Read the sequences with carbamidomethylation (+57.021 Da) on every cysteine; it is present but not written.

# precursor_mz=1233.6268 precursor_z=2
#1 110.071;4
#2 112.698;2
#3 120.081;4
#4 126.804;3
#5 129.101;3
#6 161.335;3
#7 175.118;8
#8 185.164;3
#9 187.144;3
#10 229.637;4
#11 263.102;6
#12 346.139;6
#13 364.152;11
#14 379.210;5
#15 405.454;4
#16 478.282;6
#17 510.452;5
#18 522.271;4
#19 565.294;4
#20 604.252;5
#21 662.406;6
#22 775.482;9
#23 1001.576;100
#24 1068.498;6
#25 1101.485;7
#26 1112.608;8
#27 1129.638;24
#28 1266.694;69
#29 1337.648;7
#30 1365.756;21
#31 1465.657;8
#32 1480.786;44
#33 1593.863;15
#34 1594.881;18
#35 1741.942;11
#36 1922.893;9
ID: FDTFTNFLDVHQPELAIVFGR
Reliability: 99%
Runners-up: none in contention
PTMs: none; Elemental formula: C116H168N28O32; Calculated monoisotopic mass: 2465.2379 Da; Bonds covered: 13 of 20; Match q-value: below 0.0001; Protein: DEAD-box ATP-dependent RNA helicase CshA (cshA, Q99SH6); Residues: 228-248
Labelled peaks: 1001.576 y9, 1266.694 y11, 1480.786 y13, 1129.638 y10, 1365.756 y12, 1593.863 y14, 364.152 b3, 775.482 y7, 1465.657 b12, 175.118 y1, 1112.608 y10-NH3, 1101.485 b9, 478.282 y4, 263.102 b2, 662.406 y6, 346.139 b3-H2O, 379.210 y3, 120.081 imm. F, 110.071 imm. H

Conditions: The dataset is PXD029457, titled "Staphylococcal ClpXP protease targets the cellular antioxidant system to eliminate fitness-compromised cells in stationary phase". Origin (species): Staphylococcus aureus. The enzyme used for digestion was trypsin. The instrument was Orbitrap Fusion Lumos.